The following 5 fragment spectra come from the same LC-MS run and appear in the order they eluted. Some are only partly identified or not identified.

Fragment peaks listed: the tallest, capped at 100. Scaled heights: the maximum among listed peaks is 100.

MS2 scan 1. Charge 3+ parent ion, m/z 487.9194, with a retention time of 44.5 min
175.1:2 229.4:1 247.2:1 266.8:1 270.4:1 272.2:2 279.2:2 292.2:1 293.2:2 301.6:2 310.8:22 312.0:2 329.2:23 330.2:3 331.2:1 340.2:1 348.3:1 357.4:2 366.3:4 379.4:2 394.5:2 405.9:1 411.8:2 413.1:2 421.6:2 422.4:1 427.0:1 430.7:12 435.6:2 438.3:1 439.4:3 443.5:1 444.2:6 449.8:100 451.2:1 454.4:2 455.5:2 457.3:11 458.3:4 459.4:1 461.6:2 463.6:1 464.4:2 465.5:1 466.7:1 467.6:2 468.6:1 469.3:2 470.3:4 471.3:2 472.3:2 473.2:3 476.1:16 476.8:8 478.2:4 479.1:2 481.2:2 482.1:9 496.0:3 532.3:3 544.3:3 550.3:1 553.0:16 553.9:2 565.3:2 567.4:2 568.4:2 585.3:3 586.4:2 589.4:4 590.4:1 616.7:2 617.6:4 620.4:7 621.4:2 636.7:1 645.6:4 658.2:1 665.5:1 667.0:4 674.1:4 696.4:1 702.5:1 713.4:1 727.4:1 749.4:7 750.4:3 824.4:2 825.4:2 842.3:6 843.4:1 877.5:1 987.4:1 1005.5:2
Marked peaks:
| m/z | ion |
|---|---|
| 329.2 | y3 +GPR |
| 457.3 | y4 +K |
| 620.4 | y5 +Y |
| 310.8 | y5²⁺ |
| 749.4 | y6 +E |
| 496.0 | y8²⁺ +IQ |
| 553.0 | y9²⁺ +N |
| 645.6 | y11²⁺ +GK |
| 674.1 | y12²⁺ +G |
| 449.8 | y12³⁺ |
| 585.3 | b6 |
| 357.4 | b7²⁺ +Q |
| 842.3 | b8 +E |
| 824.4 | b8-H2O |
| 825.4 | b8-NH3 |
| 482.1 | precursor-H2O³⁺ |
| 458.3 | y4 13C |
| 621.4 | y5 13C |
| 750.4 | y6 13C |
| 843.4 | b8 13C |
Top hit: N(deam)GGKNIQEYKGPR [85%]; alternatively NGGKN(deam)IQEYKGPR [10%]
The doubt is over which residue is modified.
Mods: deamidation on N1; Calculated monoisotopic mass: 1460.7372 Da; Precursor error: -0.6 ppm

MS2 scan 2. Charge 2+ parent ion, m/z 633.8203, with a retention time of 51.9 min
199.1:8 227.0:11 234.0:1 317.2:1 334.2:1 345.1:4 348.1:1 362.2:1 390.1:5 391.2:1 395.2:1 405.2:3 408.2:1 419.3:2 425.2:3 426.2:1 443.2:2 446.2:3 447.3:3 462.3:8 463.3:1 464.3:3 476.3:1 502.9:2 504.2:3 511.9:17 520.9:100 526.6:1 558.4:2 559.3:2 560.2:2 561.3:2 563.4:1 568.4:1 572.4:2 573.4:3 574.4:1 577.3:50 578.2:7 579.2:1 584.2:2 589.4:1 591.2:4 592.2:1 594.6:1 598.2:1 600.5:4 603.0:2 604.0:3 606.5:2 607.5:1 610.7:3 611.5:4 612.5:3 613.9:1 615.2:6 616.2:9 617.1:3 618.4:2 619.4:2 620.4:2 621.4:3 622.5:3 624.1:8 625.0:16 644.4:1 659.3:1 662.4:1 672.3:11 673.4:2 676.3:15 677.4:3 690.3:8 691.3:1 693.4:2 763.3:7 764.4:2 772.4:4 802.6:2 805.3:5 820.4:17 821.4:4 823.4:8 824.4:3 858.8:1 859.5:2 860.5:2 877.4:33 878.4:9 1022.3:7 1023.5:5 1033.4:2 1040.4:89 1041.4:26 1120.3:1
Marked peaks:
| m/z | ion |
|---|---|
| 405.2 | y4 |
| 462.3 | y5 +G |
| 577.3 | y6 +N(deam) |
| 676.3 | y7 +V |
| 763.3 | y8 +S |
| 820.4 | y9 +G |
| 877.4 | y10 +G |
| 1040.4 | y11 +Y |
| 520.9 | y11²⁺ |
| 227.0 | b2 +II |
| 390.1 | b3 +Y |
| 447.3 | b4 +G |
| 504.2 | b5 +G |
| 591.2 | b6 +S |
| 690.3 | b7 +V |
| 805.3 | b8 +N(deam) |
| 1033.4 | b11 +GGN |
| 559.3 | y6-H2O |
| 1022.3 | y11-H2O |
| 511.9 | y11-H2O²⁺ |
| 573.4 | b6-H2O |
| 672.3 | b7-H2O |
| 199.1 | a2 |
| 625.0 | precursor-H2O²⁺ |
| 391.2 | b3 13C |
| 463.3 | y5 13C |
| 574.4 | b6-H2O 13C |
| 578.2 | y6 13C |
| 592.2 | b6 13C |
| 673.4 | b7-H2O 13C |
| 677.4 | y7 13C |
| 691.3 | b7 13C |
| 764.4 | y8 13C |
| 821.4 | y9 13C |
| 878.4 | y10 13C |
| 1041.4 | y11 13C |
Top hit: IIYGGSVN(deam)GGNSK [98%]
Mods: deamidation on N8; Calculated monoisotopic mass: 1265.6252 Da; Precursor error: +0.7 ppm

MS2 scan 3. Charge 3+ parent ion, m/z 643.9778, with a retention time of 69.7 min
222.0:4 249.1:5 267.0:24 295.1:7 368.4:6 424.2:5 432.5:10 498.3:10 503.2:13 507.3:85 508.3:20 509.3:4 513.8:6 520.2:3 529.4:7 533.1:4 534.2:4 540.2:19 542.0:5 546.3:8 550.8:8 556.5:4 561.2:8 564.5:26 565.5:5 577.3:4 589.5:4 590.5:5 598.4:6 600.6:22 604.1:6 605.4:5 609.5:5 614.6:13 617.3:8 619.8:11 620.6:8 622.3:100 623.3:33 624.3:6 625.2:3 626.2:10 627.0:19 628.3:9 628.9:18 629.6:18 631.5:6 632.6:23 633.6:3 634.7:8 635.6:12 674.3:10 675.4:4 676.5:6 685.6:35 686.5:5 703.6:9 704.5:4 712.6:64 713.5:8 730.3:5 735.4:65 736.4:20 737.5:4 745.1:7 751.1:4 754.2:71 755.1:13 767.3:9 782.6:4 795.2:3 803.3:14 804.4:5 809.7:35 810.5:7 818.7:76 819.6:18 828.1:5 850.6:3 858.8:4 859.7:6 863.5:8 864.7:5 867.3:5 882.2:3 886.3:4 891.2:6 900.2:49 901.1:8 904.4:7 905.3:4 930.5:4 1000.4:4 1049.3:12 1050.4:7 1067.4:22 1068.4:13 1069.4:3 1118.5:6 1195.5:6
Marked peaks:
| m/z | ion |
|---|---|
| 507.3 | y4 |
| 622.3 | y5 +N(deam) |
| 735.4 | y6 +L |
| 863.5 | y7 +K |
| 432.5 | y7²⁺ |
| 513.8 | y8²⁺ +Y |
| 564.5 | y9²⁺ +T |
| 628.9 | y10²⁺ +E |
| 685.6 | y11²⁺ +I |
| 754.2 | y12²⁺ +H |
| 503.2 | y12³⁺ |
| 818.7 | y13²⁺ +E |
| 900.2 | y14²⁺ +Y |
| 600.6 | y14³⁺ |
| 295.1 | b2 +MY |
| 424.2 | b3 +E |
| 561.2 | b4 +H |
| 674.3 | b5 +I |
| 803.3 | b6 +E |
| 904.4 | b7 +T |
| 1067.4 | b8 +Y |
| 1195.5 | b9 +K |
| 598.4 | b9²⁺ |
| 712.6 | b11²⁺ +LN(deam) |
| 619.8 | y10-H2O²⁺ |
| 267.0 | a2 |
| 508.3 | y4 13C |
| 623.3 | y5 13C |
| 675.4 | b5 13C |
| 736.4 | y6 13C |
| 804.4 | b6 13C |
| 905.3 | b7 13C |
| 1068.4 | b8 13C |
Top hit: MYEHIETYKLN(deam)GQFR [98%]
Mods: deamidation on N11; Calculated monoisotopic mass: 1928.9091 Da; Precursor error: +1.3 ppm

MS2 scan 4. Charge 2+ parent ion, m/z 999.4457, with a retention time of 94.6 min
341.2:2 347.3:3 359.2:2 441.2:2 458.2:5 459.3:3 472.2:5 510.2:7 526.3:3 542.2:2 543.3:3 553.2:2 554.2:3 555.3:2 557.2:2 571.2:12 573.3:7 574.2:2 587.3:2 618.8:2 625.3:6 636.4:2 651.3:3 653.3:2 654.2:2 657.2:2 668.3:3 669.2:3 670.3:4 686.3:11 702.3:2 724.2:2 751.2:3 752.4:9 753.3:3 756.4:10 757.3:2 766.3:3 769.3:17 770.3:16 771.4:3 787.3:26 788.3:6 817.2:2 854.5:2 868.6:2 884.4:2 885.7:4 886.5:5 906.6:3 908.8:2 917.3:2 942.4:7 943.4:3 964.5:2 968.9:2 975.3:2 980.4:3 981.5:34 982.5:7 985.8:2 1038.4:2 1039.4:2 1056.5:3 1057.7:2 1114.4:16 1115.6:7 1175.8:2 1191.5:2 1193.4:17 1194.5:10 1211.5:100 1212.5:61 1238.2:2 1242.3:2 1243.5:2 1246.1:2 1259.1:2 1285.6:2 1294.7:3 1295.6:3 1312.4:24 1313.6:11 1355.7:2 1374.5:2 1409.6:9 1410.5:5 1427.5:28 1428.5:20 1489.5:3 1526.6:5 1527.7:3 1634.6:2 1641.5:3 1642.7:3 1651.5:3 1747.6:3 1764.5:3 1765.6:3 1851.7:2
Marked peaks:
| m/z | ion |
|---|---|
| 347.3 | y3 +LSK |
| 510.2 | y4 +Y |
| 625.3 | y5 +D |
| 756.4 | y6 +M |
| 942.4 | y7 +W |
| 1114.4 | y9 +N(deam)G |
| 1211.5 | y10 +P |
| 1312.4 | y11 +T |
| 1427.5 | y12 +D |
| 1526.6 | y13 +V |
| 885.7 | y15²⁺ +ED |
| 472.2 | b4 |
| 571.2 | b5 +V |
| 686.3 | b6 +D |
| 787.3 | b7 +T |
| 884.4 | b8 +P |
| 1056.5 | b10 +N(deam)G |
| 1651.5 | b14 |
| 1764.5 | b15 +L |
| 1851.7 | b16 +S |
| 1193.4 | y10-H2O |
| 1294.7 | y11-H2O |
| 1295.6 | y11-NH3 |
| 1409.6 | y12-H2O |
| 553.2 | b5-H2O |
| 554.2 | b5-NH3 |
| 668.3 | b6-H2O |
| 769.3 | b7-H2O |
| 1038.4 | b10-H2O |
| 1634.6 | b14-NH3 |
| 1747.6 | b15-NH3 |
| 543.3 | a5 |
| 757.3 | y6 13C |
| 788.3 | b7 13C |
| 943.4 | y7 13C |
| 1212.5 | y10 13C |
| 1313.6 | y11 13C |
| 1428.5 | y12 13C |
| 1527.7 | y13 13C |
| 1765.6 | b15 13C |
Top hit: INEDVDTPN(deam)GWMDYLSK [80%]

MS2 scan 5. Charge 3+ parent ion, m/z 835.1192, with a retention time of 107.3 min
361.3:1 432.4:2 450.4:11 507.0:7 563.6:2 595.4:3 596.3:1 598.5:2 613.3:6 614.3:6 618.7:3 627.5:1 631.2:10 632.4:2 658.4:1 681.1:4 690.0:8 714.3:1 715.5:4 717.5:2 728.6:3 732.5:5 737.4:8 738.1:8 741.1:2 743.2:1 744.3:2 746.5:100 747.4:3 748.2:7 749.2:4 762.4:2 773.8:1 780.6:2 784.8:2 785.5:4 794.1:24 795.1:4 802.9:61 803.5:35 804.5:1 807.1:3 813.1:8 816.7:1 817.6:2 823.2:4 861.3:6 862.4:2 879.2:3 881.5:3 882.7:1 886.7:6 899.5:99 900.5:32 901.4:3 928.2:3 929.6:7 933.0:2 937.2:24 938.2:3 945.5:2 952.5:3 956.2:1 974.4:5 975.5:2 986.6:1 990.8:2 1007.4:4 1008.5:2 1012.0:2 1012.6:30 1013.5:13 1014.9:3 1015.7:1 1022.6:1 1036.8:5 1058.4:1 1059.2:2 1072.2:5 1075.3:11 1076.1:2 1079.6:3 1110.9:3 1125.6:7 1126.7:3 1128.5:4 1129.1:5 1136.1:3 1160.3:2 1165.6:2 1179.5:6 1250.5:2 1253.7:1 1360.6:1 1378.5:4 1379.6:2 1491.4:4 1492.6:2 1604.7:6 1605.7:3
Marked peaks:
| m/z | ion |
|---|---|
| 715.5 | y7 |
| 899.5 | y9 +PS |
| 450.4 | y9²⁺ |
| 1012.6 | y10 +L |
| 1125.6 | y11 +I |
| 1253.7 | y12 +Q |
| 813.1 | y16²⁺ |
| 937.2 | y18²⁺ +TF |
| 631.2 | b7 |
| 879.2 | b9 +TF |
| 1007.4 | b10 +Q |
| 1179.5 | b12 +GD |
| 1378.5 | b14 +AQ |
| 746.5 | b15²⁺ +I |
| 1604.7 | b16 +L |
| 802.9 | b16²⁺ |
| 1072.2 | b22²⁺ |
| 881.5 | y9-H2O |
| 613.3 | b7-H2O |
| 861.3 | b9-H2O |
| 737.4 | b15-H2O²⁺ |
| 794.1 | b16-H2O²⁺ |
| 632.4 | b7 13C |
| 882.7 | y9-H2O 13C |
| 900.5 | y9 13C |
| 1008.5 | b10 13C |
| 1013.5 | y10 13C |
| 1126.7 | y11 13C |
| 1379.6 | b14 13C |
| 1605.7 | b16 13C |
Top hit: TTANSGVTFQGDAQILPSGLIALTK [99%]
Mods: none; Calculated monoisotopic mass: 2502.3330 Da; Precursor error: +1.1 ppm

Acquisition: Species: Lathyrus oleraceus. Recorded for this sample: strain: k-3358 (low responsive); material: root; treatment: non-inoculated control; time: 4 weeks growth; medium: non-sterile soil. Cleaved with trypsin. These are CID spectra acquired on LTQ Orbitrap. Fragment masses are of low resolution, good to about 0.5 m/z.